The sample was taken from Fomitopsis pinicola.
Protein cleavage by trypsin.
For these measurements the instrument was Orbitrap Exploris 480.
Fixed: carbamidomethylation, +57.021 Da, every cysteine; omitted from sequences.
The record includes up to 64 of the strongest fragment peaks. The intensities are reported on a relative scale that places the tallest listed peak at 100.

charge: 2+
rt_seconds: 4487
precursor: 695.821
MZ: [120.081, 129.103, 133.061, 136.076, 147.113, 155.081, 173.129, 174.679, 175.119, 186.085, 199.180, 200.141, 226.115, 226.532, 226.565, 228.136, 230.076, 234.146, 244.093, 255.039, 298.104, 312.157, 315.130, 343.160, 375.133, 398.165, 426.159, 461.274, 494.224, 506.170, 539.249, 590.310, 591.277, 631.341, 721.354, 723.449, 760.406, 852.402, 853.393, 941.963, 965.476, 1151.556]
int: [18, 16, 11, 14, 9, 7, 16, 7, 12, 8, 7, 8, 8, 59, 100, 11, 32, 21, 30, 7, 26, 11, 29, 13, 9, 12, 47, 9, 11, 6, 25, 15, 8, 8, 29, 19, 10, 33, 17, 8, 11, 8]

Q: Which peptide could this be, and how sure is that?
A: (pyro)-QADQLMMENISK (99%)

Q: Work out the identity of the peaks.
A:
| m/z | ion |
|---|---|
| 129.103 | y1-H2O |
| 147.113 | y1 |
| 155.081 | a2 |
| 234.146 | y2 |
| 298.104 | b3 |
| 315.130 | internal ADQ |
| 375.133 | internal MEN |
| 398.165 | a4 |
| 426.159 | b4 |
| 461.274 | y4 |
| 539.249 | b5 |
| 590.310 | y5 |
| 721.354 | y6 |
| 852.402 | y7 |
| 965.476 | y8 |

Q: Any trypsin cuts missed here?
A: It has none.